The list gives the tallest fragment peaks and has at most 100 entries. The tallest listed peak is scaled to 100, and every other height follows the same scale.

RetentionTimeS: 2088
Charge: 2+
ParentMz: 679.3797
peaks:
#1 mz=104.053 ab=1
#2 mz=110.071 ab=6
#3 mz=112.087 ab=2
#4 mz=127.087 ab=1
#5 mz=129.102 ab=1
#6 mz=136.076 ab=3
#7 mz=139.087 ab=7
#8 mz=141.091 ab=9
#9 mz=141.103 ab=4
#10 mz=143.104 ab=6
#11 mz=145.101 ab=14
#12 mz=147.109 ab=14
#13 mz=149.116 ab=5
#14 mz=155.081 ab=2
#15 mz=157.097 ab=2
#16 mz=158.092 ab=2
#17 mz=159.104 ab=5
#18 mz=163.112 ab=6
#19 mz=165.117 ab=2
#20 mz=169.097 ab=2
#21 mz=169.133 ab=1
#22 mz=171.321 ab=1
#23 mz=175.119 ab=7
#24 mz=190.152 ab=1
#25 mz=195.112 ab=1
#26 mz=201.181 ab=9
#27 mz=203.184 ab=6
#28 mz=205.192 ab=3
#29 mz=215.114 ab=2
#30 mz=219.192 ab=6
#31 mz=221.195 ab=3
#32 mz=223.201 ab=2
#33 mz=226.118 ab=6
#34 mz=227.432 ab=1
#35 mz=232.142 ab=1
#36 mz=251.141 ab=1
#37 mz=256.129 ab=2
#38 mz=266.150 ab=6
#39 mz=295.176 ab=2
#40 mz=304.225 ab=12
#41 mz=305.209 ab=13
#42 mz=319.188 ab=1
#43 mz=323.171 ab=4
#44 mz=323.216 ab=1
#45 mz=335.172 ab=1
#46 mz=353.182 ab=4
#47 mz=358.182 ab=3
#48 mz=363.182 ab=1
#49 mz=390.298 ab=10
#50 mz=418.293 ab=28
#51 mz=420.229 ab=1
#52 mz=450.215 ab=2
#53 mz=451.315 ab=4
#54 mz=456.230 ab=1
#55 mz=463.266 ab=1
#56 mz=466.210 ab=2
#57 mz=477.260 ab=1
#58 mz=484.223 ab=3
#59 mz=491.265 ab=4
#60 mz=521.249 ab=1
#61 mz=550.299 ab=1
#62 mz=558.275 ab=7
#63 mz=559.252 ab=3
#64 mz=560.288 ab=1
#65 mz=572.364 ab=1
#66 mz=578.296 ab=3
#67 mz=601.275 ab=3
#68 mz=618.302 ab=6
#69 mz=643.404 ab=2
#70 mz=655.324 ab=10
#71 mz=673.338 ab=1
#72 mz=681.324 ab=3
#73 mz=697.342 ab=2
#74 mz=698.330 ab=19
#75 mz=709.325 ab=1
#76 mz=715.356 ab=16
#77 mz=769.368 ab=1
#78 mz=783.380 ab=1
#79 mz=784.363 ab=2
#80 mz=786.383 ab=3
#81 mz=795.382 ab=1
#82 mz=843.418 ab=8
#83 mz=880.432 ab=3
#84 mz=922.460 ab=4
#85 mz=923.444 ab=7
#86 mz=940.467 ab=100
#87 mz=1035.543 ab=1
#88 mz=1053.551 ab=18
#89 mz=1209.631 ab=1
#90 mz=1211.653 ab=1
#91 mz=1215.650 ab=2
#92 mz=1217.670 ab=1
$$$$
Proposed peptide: [iTRAQ8plex]-IPGAPPASMGR
Match confidence: 0.99
Monoisotopic mass: 1356.7491 Da; Mass error: -3.1 ppm; Matched intensity: 55%; Backbone bonds with an ion: 10 of 10; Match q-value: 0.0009; Measured neutral mass: 1356.745 Da
Fragment assignments: 175.12 y1; 232.14 y2; 363.18 y3; 450.22 y4; 521.25 y5; 618.30 y6; 715.36 y7; 358.18 y7++; 786.38 y8; 843.42 y9; 940.47 y10; 418.29 b1; 572.36 b3; 643.40 b4; 158.09 y1-NH3; 215.11 y2-NH3; 601.28 y6-NH3; 697.34 y7-H2O; 698.33 y7-NH3; 769.37 y8-NH3; 922.46 y10-H2O; 923.44 y10-NH3; 390.30 a1; 127.09 int. PG-CO; 141.10 int. AP-CO; 155.08 int. PG; 169.10 int. AP; 195.11 int. PP; 226.12 int. PGA; 256.13 int. PAS; 266.15 int. APP; 323.17 int. PGAP; 353.18 int. PPAS; 484.22 int. PPASM; 491.27 int. PGAPPA; 104.05 immonium M; 112.09 immonium R-NH3

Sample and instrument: The sample analysed here came from Capra hircus. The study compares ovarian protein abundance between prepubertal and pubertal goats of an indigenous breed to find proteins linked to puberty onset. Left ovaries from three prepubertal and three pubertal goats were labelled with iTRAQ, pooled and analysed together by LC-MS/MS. Experimental condition: strain: Anhui white goat; material: ovary; itraq mix: prepubertal and pubertal ovaries. The peptides come from proteins digested with trypsin. Acquired on Q Exactive HF.